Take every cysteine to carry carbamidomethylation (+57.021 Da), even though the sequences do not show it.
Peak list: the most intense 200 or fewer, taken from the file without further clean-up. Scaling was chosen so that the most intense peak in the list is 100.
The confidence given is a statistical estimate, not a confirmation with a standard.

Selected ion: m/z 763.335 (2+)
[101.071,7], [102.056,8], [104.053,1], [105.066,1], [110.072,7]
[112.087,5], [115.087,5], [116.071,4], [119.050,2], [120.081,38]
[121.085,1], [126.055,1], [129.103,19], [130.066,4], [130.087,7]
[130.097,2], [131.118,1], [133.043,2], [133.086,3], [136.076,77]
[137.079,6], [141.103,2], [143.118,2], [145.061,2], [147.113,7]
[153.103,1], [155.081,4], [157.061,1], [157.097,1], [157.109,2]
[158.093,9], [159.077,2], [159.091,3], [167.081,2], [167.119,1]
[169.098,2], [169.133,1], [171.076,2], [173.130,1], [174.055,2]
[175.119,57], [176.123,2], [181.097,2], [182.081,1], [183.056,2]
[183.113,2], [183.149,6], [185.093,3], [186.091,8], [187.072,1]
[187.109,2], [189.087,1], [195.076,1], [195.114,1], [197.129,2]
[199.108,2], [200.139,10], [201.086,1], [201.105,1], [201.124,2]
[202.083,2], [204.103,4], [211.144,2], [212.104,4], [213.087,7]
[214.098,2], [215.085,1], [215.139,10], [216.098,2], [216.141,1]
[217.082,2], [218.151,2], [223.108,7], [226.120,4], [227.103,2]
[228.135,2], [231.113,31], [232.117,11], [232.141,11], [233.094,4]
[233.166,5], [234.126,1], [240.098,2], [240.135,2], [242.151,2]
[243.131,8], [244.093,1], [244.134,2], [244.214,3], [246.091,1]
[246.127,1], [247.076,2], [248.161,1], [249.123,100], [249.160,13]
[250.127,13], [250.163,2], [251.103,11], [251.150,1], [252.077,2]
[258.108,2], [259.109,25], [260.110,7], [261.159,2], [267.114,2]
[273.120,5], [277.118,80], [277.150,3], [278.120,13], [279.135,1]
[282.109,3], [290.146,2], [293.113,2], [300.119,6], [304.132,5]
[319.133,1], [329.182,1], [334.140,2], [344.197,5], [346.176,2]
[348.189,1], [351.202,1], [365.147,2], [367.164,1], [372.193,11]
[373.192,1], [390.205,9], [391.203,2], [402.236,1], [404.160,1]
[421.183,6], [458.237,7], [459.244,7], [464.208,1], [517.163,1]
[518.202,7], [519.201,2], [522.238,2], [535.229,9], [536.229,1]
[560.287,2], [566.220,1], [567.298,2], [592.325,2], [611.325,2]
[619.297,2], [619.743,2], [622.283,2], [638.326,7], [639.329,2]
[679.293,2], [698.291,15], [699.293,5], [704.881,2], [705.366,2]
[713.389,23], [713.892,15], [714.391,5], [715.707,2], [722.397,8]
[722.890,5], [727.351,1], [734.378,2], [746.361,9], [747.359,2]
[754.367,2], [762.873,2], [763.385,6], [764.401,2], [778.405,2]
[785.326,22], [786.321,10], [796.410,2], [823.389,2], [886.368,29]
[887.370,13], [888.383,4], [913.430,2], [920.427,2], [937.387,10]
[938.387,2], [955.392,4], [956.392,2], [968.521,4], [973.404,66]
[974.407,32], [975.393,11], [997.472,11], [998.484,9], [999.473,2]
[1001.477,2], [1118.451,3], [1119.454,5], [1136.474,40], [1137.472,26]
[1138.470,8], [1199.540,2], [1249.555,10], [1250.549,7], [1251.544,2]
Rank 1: EFLYSTSYNMDR
Estimated confidence: 0.99
PTMs: none
Elemental formula: C67H96N16O23S
Bonds covered: 10 of 11
Protein: 11-beta-hydroxysteroid dehydrogenase 1 (HSD11B1, P28845)
Position in protein: 277-288
Protein's organism: Homo sapiens
Measured neutral mass: 1524.655 Da
Order not shown by the fragments: E1-F2
Matched peaks: 175.119 (y1), 290.146 (y2), 421.183 (y3), 535.229 (y4), 698.291 (y5), 785.326 (y6), 886.368 (y7), 973.404 (y8), 1136.474 (y9), 1249.555 (y10), 277.118 (b2), 390.205 (b3), 157.109 (y1-H2O), 158.093 (y1-NH3), 273.120 (y2-NH3), 404.160 (y3-NH3), 518.202 (y4-NH3), 955.392 (y8-H2O), 1118.451 (y9-H2O), 1119.454 (y9-NH3), 259.109 (b2-H2O), 372.193 (b3-H2O), 622.283 (b5-H2O), 102.056 (a1), 249.123 (a2), 171.076 (int. ST-H2O), 189.087 (int. ST), 223.108 (int. YS-CO), 233.094 (int. YS-H2O), 233.166 (int. FL-CO), 246.091 (int. NM), 247.076 (int. MD), 251.103 (int. YS), 261.159 (int. FL), 365.147 (int. SYN), 104.053 (imm. M), 112.087 (imm. R-NH3), 120.081 (imm. F), 136.076 (imm. Y), 121.085 (imm. F iso1), 137.079 (imm. Y iso1), 176.123 (y1 iso1), 250.127 (a2 iso1), 260.110 (b2-H2O iso1), 278.120 (b2 iso1), 373.192 (b3-H2O iso1), 519.201 (y4-NH3 iso1), 536.229 (y4 iso1), 699.293 (y5 iso1), 887.370 (y7 iso1), 956.392 (y8-H2O iso1), 974.407 (y8 iso1), 1137.472 (y9 iso1), 1138.470 (y9 iso2), 1250.549 (y10 iso1), 1251.544 (y10 iso2)

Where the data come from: Sample: Homo sapiens. Conditions of this sample: material: primary macrophages; treatment: uninfected; time: 6 h; extract: phosphopeptide enrichment (iron affinity); method: Q Exactive positive DDA top10 HCD, 110 min gradient. Ions fragmented via HCD.